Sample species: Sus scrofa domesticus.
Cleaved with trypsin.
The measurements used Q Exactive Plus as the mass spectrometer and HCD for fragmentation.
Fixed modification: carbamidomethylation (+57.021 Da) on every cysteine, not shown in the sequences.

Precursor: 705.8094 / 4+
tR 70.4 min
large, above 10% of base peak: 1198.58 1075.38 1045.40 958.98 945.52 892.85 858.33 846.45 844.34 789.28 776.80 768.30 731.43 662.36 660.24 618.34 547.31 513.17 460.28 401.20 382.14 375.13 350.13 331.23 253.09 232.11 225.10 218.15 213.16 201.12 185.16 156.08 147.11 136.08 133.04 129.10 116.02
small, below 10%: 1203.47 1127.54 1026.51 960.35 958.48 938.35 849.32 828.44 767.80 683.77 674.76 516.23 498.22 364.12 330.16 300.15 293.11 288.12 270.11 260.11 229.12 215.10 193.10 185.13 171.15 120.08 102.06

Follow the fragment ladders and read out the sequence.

For the precursor at m/z 705.8094 in charge state 4+, the neutral mass is 2819.208 Da.

Take water plus a proton (19.018) as the start and read the y series from the C-terminus:
y1 147.11: +128.09 = K
y2 218.15: +71.04 = A
y3 331.23: +113.08 = L/I
y4 460.28: +129.05 = E
y5 547.31: +87.03 = S
y6 618.34: +71.03 = A
y7 731.43: +113.09 = L/I
y8 846.45: +115.02 = D
y9 945.52: +99.07 = V
From the final y ion to the whole peptide (MH+): 1874.70 = an open gap

b ladder, read from the N-terminal end, beginning with a proton (1.007):
b2 253.09: +252.08 = a gap (could be D + H, in either order)
b3 382.14: +129.05 = E
b4 513.17: +131.03 = M
b5 660.24: +147.07 = F
b6 789.28: +129.04 = E
b8 960.35: +171.07 = a gap (could be G + N, in either order)
b9 1075.38: +115.03 = D
b10 1203.47: +128.09 = K

Across the two ladders, b 1203.47 to the complement of y 945.52: 672.23 = an open gap

These steps get as far as (252.08 Da)EMFE(171.07 Da)DK(672.23 Da)VDLASELAK, leaving the gaps open. Any L could be I.

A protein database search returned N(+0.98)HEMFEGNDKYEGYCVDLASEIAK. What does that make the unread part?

The gap of 252.08 is N(+0.98)H, calculated 252.086.
The gap of 171.07 is GN, calculated 171.064.
The gap of 672.23 is YEGYC(+57.02), calculated 672.221.
Its calculated mass is 2819.205 Da, and the precursor gives 2819.208.

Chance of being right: 0.99
Ions assigned:
| m/z | ion |
|---|---|
| 102.06 | Imm-E |
| 120.08 | Imm-F |
| 129.10 | y1-H2O |
| 133.04 | Imm-C(cam) |
| 136.08 | Imm-Y |
| 147.11 | y1 |
| 185.13 | LA internal |
| 201.12 | y2-NH3 |
| 215.10 | VD internal |
| 218.15 | y2 |
| 225.10 | a2 |
| 229.12 | DL internal |
| 232.11 | CV-CO internal |
| 253.09 | b2 |
| 260.11 | CV internal |
| 270.11 | ASE-H2O internal |
| 288.12 | ASE internal |
| 293.11 | YE internal |
| 300.15 | DLA internal |
| 330.16 | SEI internal |
| 331.23 | y3 |
| 350.13 | YEG internal |
| 364.12 | b3-H2O |
| 375.13 | CVD internal |
| 382.14 | b3 |
| 401.20 | LASE internal |
| 460.28 | y4 |
| 513.17 | b4 |
| 547.31 | y5 |
| 618.34 | y6 |
| 660.24 | b5 |
| 674.76 | b11-H2O 2+ |
| 683.77 | b11 2+ |
| 731.43 | y7 |
| 767.80 | b13-H2O 2+ |
| 768.30 | b13-NH3 2+ |
| 776.80 | b13 2+ |
| 789.28 | b6 |
| 828.44 | y8-H2O |
| 846.45 | y8 |
| 849.32 | b14-H2O 2+ |
| 858.33 | b14 2+ |
| 938.35 | b15 2+ |
| 945.52 | y9 |
| 960.35 | b8 |
| 1045.40 | b17 2+ |
| 1075.38 | b9 |
| 1203.47 | b10 |